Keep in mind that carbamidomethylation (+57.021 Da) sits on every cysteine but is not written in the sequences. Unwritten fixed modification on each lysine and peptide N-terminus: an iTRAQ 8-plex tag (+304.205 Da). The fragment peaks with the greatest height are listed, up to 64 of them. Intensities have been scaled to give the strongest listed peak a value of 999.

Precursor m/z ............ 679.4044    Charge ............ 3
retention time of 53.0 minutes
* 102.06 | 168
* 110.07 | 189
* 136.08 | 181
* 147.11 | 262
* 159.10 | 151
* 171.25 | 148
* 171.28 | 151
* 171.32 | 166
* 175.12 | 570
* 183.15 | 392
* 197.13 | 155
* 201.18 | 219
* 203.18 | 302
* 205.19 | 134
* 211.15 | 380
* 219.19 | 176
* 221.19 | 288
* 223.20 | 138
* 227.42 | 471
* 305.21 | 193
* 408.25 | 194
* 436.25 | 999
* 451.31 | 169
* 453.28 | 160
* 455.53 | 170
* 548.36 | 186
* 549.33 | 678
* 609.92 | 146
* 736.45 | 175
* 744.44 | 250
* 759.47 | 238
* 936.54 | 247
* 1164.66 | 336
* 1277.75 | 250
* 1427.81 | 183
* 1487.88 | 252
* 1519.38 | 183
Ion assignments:
* 175.12 = y1
* 736.45 = y3
* 936.54 = y5
* 1164.66 = y7
* 1277.75 = y8
* 1487.88 = y10
* 744.44 = y10^2
* 436.25 = b1
* 549.33 = b2
* 759.47 = b4
* 183.15 = internal LP-CO
* 211.15 = internal LP
* 102.06 = imm E
* 305.21 = tag ion
Leading candidate: MLPLLEVAEKER
Posterior probability: 99%
Mods: only the fixed ones
Molecular formula: C77[13C]14H158N22[15N]2O25S
Bond coverage: 7 of 11
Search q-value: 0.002
Order not shown by the fragments: P3-L4, E6-V7, A8-E9, K10-E11

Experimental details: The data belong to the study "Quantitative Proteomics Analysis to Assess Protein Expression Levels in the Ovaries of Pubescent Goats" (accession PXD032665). The origin of the sample is Capra hircus. Proteolysis: trypsin. Recorded on Q Exactive HF.